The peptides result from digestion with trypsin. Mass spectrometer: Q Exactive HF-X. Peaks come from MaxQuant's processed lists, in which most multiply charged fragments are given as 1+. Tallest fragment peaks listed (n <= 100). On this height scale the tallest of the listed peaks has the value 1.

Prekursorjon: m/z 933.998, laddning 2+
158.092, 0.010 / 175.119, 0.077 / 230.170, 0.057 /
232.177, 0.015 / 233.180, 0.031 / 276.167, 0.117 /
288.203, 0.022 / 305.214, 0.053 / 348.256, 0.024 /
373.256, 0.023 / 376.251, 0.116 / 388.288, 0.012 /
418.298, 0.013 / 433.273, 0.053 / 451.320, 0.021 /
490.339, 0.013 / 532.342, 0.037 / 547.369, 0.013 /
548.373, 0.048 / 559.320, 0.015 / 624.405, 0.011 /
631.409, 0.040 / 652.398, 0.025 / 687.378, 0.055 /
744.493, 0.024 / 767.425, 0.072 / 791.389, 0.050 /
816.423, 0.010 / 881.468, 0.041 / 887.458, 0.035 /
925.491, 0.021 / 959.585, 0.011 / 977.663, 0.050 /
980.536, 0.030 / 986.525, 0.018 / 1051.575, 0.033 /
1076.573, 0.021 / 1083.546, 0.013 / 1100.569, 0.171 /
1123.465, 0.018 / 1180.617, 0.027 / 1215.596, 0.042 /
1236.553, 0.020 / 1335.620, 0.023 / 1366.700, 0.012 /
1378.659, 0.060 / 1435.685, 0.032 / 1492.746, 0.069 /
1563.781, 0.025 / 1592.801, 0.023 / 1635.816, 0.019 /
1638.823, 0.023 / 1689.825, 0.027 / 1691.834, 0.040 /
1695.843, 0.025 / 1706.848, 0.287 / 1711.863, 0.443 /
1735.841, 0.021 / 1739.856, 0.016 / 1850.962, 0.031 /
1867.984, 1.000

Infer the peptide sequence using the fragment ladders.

The precursor is at m/z 933.998, its charge is 2+, and its neutral mass is 1865.981 Da.

Take water plus a proton (19.018) as the start and read the y series from the C-terminus:
y1 175.119: +156.101 = R
y3 373.256: +198.137 = a mass that would fit V + V
y 559.320: +186.064 = possibly W, or A + D, or E + G
y 687.378: +128.058 = Q
y 816.423: +129.045 = E
y 887.458: +71.035 = A
y 986.525: +99.067 = V
y 1100.569: +114.044 = N
y 1215.596: +115.027 = D
y 1378.659: +163.063 = Y
The gap from the last y ion to the whole peptide (MH+) is 488.33, which corresponds to possibly A + L/I, after taking off the terminal +304.21

b series | from N-terminus | start H+ (1.007):
b1 376.251: +375.244 = A with the terminal +304.21
b3 652.398: +276.147 = possibly L/I + Y
b4 767.425: +115.027 = D
b5 881.468: +114.043 = N
b6 980.536: +99.068 = V
b7 1051.575: +71.039 = A
b8 1180.617: +129.042 = E

From b 376.251, y 1378.659 and the neutral mass: 113.09 = L/I

Putting the steps together: (tmtpro)-ALYDNVAEQ<gap 186.064><gap 198.137>R. This is not a full sequence. L stands for leucine or isoleucine, which have the same mass.

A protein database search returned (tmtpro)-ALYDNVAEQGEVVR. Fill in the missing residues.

- GE: calculated 186.064, observed 186.064
- VV: calculated 198.137, observed 198.137
The whole peptide comes to 1865.981 Da, against 1865.981 measured.

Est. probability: 99%
Fragment annotation: 175.119: y1, 373.256: y3, 559.320: y5, 687.378: y6, 816.423: y7, 887.458: y8, 986.525: y9, 1100.569: y10, 1215.596: y11, 1378.659: y12, 376.251: b1, 652.398: b3, 767.425: b4, 881.468: b5, 980.536: b6, 1051.575: b7, 1180.617: b8, 158.092: y1-NH3, 1083.546: y10-NH3, 348.256: a1, 624.405: a3, 925.491: precursor-NH3^2+, 305.214: cleaved tag